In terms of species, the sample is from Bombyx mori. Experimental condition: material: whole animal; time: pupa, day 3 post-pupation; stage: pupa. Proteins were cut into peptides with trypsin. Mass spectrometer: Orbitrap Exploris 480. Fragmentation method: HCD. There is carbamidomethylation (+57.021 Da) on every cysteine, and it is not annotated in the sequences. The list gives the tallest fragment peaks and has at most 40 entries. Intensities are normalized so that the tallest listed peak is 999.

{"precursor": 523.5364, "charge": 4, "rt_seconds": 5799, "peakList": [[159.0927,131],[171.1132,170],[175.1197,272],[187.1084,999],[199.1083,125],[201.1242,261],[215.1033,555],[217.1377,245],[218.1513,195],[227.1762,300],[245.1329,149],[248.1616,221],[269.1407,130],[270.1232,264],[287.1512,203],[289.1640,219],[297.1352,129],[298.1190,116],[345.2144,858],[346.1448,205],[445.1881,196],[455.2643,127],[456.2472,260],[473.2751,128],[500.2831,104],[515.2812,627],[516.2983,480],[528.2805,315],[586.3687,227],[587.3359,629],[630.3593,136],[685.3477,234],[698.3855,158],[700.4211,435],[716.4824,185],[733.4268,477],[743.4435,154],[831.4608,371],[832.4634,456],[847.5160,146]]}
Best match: RLEELGAALEEHLILDNR [good]
PTMs: none
Share of listed intensity explained: 12%
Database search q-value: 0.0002
Observed mass: 2090.116 Da
Peak identities:
  175.1197 y1+
  289.1640 y2+
  500.2831 a4+
  528.2805 b4+
  630.3593 y5+
  698.3855 b6+
  743.4435 y6+
Probable co-eluting peptide: DVMLAPLMR [z=2] - b2+ 215.1033, b3+ 346.1448, y4+ 516.2983, y5+ 587.3359, y6+ 700.4211, y7+ 831.4608